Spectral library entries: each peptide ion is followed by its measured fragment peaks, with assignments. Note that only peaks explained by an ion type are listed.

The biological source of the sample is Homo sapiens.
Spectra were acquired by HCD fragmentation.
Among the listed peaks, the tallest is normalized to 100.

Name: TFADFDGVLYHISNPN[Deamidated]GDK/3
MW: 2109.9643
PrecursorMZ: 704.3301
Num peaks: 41
110.071 3 imm(H)
120.081 24 imm(F)
129.102 4 y_1-H2O
130.086 4 y_1-NH3
136.076 2 imm(Y)
147.113 4 y_1
187.071 2 AD internal
221.128 100 a_2
231.111 2 b_2-H2O
235.107 6 DF-CO internal
249.123 19 b_2
251.150 3 HI internal
262.139 3 y_2
263.102 6 DF internal
272.124 5 DGV internal
301.129 4 YH internal
319.161 11 y_3
320.123 4 FDG internal
320.160 3 b_3
334.139 4 FAD internal
378.128 3 DFD internal
385.134 7 PN[Deamidated]GD internal
385.207 3 DGVL internal
414.213 4 LYH internal
434.184 3 y_4
435.149 6 DFDG internal
449.166 3 ADFD internal
452.223 3 HISN internal
491.732 5 y_9(2+)
513.232 2 y_5-H2O
531.240 14 y_5
573.263 5 y_10(2+)
629.802 3 y_11(2+)
645.281 4 y_6
707.844 2 y_13(2+)
732.315 15 y_7
765.361 3 y_14(2+)
845.399 10 y_8
982.454 12 y_9
1145.520 13 y_10
1258.606 9 y_11
How sure: 0.99